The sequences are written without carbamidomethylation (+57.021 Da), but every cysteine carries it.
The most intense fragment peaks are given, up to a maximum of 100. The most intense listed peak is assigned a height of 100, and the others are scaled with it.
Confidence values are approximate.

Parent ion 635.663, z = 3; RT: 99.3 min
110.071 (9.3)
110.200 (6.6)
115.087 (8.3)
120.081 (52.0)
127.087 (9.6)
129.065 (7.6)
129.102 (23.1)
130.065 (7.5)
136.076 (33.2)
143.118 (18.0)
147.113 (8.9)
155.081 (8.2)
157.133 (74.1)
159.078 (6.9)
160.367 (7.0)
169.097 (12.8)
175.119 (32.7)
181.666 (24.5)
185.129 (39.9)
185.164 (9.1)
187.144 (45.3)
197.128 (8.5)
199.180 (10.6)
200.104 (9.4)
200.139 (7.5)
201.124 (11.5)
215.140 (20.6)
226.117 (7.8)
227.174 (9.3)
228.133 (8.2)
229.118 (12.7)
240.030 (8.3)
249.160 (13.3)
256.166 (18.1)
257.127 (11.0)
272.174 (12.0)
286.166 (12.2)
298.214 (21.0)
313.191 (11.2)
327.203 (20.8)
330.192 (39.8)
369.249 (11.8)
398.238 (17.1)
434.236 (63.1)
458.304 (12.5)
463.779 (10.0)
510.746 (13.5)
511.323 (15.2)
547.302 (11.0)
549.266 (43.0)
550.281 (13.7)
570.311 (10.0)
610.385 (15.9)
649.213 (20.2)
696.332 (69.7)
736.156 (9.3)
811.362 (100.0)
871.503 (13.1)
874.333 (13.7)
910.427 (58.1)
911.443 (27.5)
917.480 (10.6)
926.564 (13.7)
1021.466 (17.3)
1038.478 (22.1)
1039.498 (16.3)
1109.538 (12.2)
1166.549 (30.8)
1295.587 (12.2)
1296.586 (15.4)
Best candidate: AILAAAVEGAQVDFDTASR - 99%
Formula: C82H133N23O29
Share of listed intensity explained: 61%
Bonds covered: 15 of 18
Species: Mycobacterium tuberculosis
Order not shown by the fragments: T16-S18
Peaks accounted for: 120.08 [imm. F], 129.07 [GA internal], 157.13 [a2], 159.08 [AS internal], 175.12 [y1], 185.13 [b2], 199.18 [IL-CO internal], 200.10 [AQ internal], 200.14 [QV-CO internal], 201.12 [VE-CO internal], 227.17 [IL internal], 228.13 [QV internal], 229.12 [VE internal], 256.17 [LAA internal], 257.13 [GAQ internal], 298.21 [b3], 327.20 [LAAA internal], 369.25 [b4], 434.24 [y4], 510.75 [y9-H2O++], 511.32 [b6], 549.27 [y5], 610.39 [b7], 696.33 [y6], 811.36 [y7], 910.43 [y8], 917.48 [y18++], 1021.47 [y9-NH3], 1038.48 [y9], 1109.54 [y10], 1166.55 [y11], 1295.59 [y12], 1296.59 [y12 13C]

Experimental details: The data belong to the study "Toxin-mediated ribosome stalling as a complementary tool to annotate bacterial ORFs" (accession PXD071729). Sample organism: Mycobacterium tuberculosis H37Rv. Proteins were cut into peptides with trypsin. Instrument for these spectra: Orbitrap Eclipse.